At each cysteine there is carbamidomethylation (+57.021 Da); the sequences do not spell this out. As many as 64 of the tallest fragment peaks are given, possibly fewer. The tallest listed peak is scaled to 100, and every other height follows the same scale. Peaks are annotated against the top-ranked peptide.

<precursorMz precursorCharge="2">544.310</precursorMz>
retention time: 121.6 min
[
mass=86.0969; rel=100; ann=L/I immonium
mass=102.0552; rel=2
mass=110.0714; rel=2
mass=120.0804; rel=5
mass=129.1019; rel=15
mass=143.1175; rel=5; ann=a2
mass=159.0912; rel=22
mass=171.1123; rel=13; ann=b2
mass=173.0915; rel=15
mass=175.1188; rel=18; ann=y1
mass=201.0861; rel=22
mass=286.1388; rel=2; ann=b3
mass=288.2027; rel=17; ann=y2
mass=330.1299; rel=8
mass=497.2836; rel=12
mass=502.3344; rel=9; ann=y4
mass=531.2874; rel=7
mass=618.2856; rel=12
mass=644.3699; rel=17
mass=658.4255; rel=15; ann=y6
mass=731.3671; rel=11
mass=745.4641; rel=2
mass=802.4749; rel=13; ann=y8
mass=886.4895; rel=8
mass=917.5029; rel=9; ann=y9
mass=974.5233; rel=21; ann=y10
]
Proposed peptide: LGDGSGVLTLR
Match confidence: 0.99
Mods: none
Molecular formula: C46H82N14O16
Bond coverage: 7 of 10
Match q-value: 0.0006
Protein match: ATP-dependent DNA helicase RecG (recG, Q88C73)
Position in protein: 83-93
Observed mass: 1086.605 Da
Order not fixed by the main ion series: G4-S5, G6-V7, L8-T9

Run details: Organism(s): Pseudomonas putida KT2440. Conditions of this sample: strain: PaW85 (KT2440 isogenic); material: whole cells; genotype: rluA deletion; medium: M9 glucose + casamino acids; time: mid-log phase. The proteins had been digested by trypsin. These spectra were measured on LTQ Orbitrap XL.